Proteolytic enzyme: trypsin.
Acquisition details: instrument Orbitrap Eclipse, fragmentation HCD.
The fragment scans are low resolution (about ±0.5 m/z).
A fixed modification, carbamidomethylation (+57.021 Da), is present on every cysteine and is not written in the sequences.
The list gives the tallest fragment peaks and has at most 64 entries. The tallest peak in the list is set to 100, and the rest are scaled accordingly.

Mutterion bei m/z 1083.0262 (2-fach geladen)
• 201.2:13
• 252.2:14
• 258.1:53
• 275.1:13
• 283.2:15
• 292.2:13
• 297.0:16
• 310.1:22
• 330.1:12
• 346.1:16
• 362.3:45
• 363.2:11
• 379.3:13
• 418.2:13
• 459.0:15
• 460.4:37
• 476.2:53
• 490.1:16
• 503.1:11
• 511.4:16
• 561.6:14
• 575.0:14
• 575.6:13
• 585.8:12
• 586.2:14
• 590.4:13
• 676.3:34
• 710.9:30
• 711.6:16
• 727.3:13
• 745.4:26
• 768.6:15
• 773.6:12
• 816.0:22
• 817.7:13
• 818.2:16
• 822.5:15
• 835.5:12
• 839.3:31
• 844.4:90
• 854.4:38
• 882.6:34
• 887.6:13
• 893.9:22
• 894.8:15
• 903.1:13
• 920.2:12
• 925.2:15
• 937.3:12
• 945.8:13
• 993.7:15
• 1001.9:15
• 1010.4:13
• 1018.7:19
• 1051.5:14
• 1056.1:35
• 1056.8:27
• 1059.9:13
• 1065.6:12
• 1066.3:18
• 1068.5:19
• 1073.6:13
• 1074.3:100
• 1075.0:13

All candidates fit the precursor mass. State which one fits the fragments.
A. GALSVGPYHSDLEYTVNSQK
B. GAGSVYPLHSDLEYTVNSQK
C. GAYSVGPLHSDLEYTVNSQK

Choice C, GAYSVGPLHSDLEYTVNSQK. Matching the b and y ions to the spectrum gives 12 for A, 13 for B and 18 for C.

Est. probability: 99%
Matched peaks:
y2+: 275.1
y3+: 362.3
y4+: 476.2
y6+: 676.3
y7+: 839.3
y12++: 710.9
y14++: 816.0
y15++: 844.4
b3+: 292.2
b4+: 379.3
b8+: 745.4
b9+: 882.6
y7-NH3+: 822.5
b5-H2O+: 460.4
b8-H2O+: 727.3
a9+: 854.4
parent-H2O++: 1074.3
y3+ M+1: 363.2